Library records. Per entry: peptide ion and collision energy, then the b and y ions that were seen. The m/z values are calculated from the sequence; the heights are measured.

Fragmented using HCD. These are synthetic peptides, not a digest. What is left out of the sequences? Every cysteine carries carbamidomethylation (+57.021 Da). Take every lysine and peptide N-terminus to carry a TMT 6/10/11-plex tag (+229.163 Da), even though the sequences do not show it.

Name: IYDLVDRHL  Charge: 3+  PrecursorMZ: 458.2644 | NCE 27
132.10	5	y1
213.13	5	y3 2+
269.16	2	y2
270.65	2	y4 2+
320.18	13	y5 2+
343.25	8	b1
376.72	19	y6 2+
425.26	5	y3
434.24	2	y7 2+
506.32	9	b2
540.29	50	y4
552.82	14	b7 2+
621.34	100	b3
639.36	32	y5
734.43	32	b4
752.44	3	y6
867.47	1	y7
948.52	2	b6

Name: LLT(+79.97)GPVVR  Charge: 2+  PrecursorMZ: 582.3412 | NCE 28
175.12	24	y1
274.19	4	y2
343.25	13	b1
456.34	11	b2
470.31	6	y4
527.33	100	y5
637.35	3	b3
694.37	1	b4
821.43	1	y7
890.49	3	b6
989.56	5	b7

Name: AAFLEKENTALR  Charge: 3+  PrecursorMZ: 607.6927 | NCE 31
175.12	78	y1
301.21	22	b1
372.24	11	b2
519.31	22	b3
530.82	44	y7 2+
559.85	22	b6 2+
574.33	22	y5
624.37	44	b7 2+
651.88	11	y9 2+
681.40	22	b8 2+
725.42	22	y10 2+
731.92	33	b9 2+
760.94	44	y11 2+
761.44	56	b5
767.44	100	b10 2+
823.98	100	b11 2+